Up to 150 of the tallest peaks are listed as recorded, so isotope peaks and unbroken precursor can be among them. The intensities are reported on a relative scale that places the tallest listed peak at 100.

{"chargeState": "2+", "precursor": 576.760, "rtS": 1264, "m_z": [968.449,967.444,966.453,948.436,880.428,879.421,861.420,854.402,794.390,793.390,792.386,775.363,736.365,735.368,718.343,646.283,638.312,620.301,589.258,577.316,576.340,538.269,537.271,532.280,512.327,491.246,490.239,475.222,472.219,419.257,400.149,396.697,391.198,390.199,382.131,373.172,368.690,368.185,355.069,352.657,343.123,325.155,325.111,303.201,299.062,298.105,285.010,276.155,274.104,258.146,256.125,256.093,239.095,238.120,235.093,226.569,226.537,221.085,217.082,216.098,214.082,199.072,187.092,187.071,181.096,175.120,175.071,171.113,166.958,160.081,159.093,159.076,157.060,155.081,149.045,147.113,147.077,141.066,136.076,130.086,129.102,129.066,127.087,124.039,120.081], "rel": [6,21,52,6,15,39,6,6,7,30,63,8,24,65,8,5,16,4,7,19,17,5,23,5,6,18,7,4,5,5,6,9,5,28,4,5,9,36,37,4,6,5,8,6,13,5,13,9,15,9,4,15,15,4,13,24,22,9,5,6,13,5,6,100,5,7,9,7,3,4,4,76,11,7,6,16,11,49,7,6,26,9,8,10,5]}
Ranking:
1. GESSGPTFNEK (99%)
Modified residues: none
Elemental formula: C48H73N13O20
Matched intensity: 64%
Protein match: Uncharacterized protein (Ferpe_0990, H9UC56)
Measured neutral mass: 1151.505 Da
Termini: one end was not made by the enzyme
Peak labels: 120.081 immonium F, 127.087 GP-CO internal, 129.102 y1-H2O, 130.086 y1-NH3, 147.077 SS-CO internal, 147.113 y1, 155.081 GP internal, 157.060 SS-H2O internal, 159.076 a2, 160.081 a2 M+1, 175.071 SS internal, 187.071 b2, 199.072 ES-H2O internal, 217.082 ES internal, 256.093 b3-H2O, 258.146 y2-H2O, 274.104 b3, 276.155 y2, 343.123 b4-H2O, 368.185 y6^2, 368.690 y6^2 M+1, 373.172 y3-NH3, 390.199 y3, 391.198 y3 M+1, 396.697 y7^2, 400.149 b5-H2O, 475.222 y9-NH3^2, 537.271 y4, 589.258 PTFNE internal, 620.301 y5-H2O, 638.312 y5, 718.343 y6-NH3, 735.368 y6, 736.365 y6 M+1, 775.363 y7-NH3, 792.386 y7, 793.390 y7 M+1, 794.390 y7 M+2, 879.421 y8, 880.428 y8 M+1, 948.436 y9-H2O, 966.453 y9

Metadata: Material from Fervidobacterium pennivorans DSM 9078 was analysed. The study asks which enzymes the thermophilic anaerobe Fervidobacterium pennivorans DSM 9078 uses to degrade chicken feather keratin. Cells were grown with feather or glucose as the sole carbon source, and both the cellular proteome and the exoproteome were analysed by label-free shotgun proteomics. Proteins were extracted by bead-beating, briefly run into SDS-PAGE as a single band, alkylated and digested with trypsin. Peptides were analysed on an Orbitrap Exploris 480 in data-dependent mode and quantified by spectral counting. Proteins were subjected to digestion with trypsin. Instrument: Orbitrap Exploris 480.